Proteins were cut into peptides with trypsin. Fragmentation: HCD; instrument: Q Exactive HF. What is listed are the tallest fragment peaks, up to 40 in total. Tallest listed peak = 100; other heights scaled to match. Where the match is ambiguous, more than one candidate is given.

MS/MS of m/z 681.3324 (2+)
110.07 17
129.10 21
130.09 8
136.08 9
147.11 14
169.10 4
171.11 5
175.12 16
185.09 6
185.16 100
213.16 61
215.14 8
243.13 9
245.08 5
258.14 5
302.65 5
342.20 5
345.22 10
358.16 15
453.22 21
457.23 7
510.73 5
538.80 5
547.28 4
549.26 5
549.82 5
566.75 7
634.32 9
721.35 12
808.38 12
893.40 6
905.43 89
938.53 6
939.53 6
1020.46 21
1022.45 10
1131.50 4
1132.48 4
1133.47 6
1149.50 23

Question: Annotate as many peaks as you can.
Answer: 175.12 [y1 +R], 345.22 [y3 +AV], 547.28 [y5 +SD], 634.32 [y6 +S], 721.35 [y7 +S], 808.38 [y8 +S], 905.43 [y9 +P], 453.22 [y9++], 1020.46 [y10 +D], 510.73 [y10++], 1149.50 [y11 +E], 213.16 [b2 +VL], 342.20 [b3 +E], 457.23 [b4 +D], 1131.50 [y11-H2O], 1132.48 [y11-NH3], 185.16 [a2], 171.11 [internal AV], 185.09 [internal PS], 215.14 [internal LE-CO], 243.13 [internal LE], 245.08 [internal ED], 358.16 [internal LED]

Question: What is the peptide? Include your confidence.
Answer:
- VLEDPSSSSDAVR, probability 0.99

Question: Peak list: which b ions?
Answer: b2, b3 and b4.